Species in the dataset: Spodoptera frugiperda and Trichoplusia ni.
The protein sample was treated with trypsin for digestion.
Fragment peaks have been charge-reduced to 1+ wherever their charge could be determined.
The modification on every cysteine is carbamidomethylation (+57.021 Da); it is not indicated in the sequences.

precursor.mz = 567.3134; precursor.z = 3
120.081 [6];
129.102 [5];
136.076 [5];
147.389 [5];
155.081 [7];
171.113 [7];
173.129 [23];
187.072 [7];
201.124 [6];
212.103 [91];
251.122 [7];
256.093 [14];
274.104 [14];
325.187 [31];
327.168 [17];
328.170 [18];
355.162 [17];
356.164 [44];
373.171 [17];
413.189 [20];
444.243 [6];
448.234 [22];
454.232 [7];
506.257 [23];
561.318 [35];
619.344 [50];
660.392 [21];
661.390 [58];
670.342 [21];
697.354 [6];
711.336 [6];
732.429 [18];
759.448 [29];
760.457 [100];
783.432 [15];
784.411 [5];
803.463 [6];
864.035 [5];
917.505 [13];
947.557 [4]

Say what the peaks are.
y1-H2O at 129.10 | a2 at 173.13 | b2 at 201.12 | b4 at 444.24 | int PELN at 454.23 | y5 at 506.26 | p-H2O^3 at 561.32 | y6 at 619.34 | b6 at 670.34 | y7 at 732.43 | b7 at 783.43 | y8 at 803.46 | y9 at 917.51

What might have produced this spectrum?
SIKDPELNALLNSSAK, 99%